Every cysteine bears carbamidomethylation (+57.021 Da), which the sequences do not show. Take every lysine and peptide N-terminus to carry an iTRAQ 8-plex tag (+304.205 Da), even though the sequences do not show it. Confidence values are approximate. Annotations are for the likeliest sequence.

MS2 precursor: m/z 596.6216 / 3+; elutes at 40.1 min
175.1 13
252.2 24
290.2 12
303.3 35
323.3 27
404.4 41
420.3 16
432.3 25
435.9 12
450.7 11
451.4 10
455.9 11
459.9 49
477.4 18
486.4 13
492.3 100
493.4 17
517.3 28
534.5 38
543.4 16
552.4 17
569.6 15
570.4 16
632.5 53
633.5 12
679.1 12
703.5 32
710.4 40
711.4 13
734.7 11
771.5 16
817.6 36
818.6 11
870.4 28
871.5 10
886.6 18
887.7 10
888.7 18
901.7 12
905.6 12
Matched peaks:
mz,ion
175.1,y1
303.3,y2
432.3,y3
710.4,y5
870.4,y6
435.9,y6++
486.4,y7++
543.4,y8++
404.4,b1
632.5,b3
703.5,b4
817.6,b5
459.9,b6++
679.1,b9++
477.4,y7-H2O++
534.5,y8-H2O++
633.5,b3 isotope
711.4,y5 isotope
818.6,b5 isotope
871.5,y6 isotope
Rank 1: VLDANTCDYEQR 99%
Mods: only the fixed ones; Elemental formula: C67[13C]7H118N21[15N]O27S; Calculated monoisotopic mass: 1786.8463 Da; Bond coverage: 9 of 11; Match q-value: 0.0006; Precursor neutral mass: 1786.843 Da; Order not fixed by the main ion series: L2-D3, D8-Y9

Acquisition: Biological source: Rattus rattus. Sample conditions: material: INS-1E insulinoma cells; strain: INS-1E. The proteins underwent trypsin digestion. Fragmentation was carried out by CID, with LTQ Orbitrap Velos as the instrument. MS2 resolution: low (0.5 m/z tolerance).